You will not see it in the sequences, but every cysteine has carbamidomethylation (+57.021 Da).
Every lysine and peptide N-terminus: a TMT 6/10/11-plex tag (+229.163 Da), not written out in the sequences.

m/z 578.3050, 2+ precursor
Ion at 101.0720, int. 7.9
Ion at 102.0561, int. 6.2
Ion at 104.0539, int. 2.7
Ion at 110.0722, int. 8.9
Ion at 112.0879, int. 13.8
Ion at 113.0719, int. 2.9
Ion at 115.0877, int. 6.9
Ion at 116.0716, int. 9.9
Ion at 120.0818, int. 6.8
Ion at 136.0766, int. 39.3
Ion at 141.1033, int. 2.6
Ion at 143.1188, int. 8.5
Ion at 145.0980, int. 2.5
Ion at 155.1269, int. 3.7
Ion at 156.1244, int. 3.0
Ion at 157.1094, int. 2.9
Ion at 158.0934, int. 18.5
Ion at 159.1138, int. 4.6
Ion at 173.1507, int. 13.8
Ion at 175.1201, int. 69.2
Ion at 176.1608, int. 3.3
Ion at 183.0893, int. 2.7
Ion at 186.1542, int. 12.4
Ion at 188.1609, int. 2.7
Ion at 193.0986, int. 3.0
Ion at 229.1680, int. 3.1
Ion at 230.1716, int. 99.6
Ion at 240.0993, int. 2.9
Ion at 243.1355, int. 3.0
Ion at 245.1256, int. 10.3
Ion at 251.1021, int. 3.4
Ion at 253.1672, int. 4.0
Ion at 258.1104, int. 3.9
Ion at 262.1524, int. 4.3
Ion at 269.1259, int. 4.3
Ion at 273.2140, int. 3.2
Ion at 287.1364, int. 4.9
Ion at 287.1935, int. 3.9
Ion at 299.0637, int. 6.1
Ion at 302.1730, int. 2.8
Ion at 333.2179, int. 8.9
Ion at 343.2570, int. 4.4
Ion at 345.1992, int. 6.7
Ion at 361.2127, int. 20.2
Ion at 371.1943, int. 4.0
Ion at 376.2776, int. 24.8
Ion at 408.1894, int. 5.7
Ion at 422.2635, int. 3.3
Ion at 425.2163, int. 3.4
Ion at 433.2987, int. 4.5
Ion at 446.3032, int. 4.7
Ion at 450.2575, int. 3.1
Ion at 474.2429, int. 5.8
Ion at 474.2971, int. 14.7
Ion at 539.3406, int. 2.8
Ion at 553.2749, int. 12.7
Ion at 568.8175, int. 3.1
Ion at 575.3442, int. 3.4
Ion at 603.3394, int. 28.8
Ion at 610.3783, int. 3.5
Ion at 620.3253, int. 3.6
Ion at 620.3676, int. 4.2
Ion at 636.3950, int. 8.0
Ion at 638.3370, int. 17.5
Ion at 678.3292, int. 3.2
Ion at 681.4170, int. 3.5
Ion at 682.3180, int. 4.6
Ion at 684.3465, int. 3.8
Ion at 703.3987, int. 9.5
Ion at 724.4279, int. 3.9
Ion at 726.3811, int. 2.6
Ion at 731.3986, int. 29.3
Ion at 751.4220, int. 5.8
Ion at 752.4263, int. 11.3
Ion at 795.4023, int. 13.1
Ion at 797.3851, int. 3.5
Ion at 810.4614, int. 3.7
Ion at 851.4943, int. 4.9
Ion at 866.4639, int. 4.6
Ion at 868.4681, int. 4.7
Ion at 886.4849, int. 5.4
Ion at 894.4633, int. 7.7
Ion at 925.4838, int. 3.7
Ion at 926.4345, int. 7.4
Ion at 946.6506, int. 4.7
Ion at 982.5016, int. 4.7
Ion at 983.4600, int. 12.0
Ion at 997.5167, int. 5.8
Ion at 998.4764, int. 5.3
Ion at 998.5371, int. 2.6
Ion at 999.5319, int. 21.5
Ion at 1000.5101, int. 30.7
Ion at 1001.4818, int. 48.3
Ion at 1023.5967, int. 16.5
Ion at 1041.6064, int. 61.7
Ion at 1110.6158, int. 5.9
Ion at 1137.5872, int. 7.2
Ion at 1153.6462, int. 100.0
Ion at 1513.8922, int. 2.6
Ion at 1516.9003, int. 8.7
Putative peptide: MIEQYSR, probability 0.99
Modified residues: only the fixed ones
Elemental formula: C47[13C]4H83N12[15N]O15S
Calculated monoisotopic mass: 1154.5957 Da
Precursor error: -0.2 ppm
Cleavages seen: 6 of 6
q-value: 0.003
Organism: Cupriavidus necator
Residues whose order the peaks leave open: none
Fragment assignments: imm. Q at 101.0720, imm. E at 102.0561, imm. M at 104.0539, imm. R-NH3 at 112.0879, imm. Y at 136.0766, y1-H2O at 157.1094, y1-NH3 at 158.0934, y1 at 175.1201, cleaved tag at 230.1716, y2-NH3 at 245.1256, y2 at 262.1524, a1 at 333.2179, b1 at 361.2127, IEQ internal at 371.1943, y3-NH3 at 408.1894, y3 at 425.2163, a2 at 446.3032, b2 at 474.2971, y4 at 553.2749, a3 at 575.3442, b3 at 603.3394, y5 at 682.3180, b4 at 731.3986, y6 at 795.4023, a5 at 866.4639, b5 at 894.4633

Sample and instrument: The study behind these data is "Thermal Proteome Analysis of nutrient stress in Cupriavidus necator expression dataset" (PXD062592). The sample analysed here came from Cupriavidus necator H16. The sample: strain: H16; material: cells. Proteins were digested with trypsin. The instrument was Q Exactive. Processing: isotope clusters collapsed and converted to charge 1; other peaks left as measured.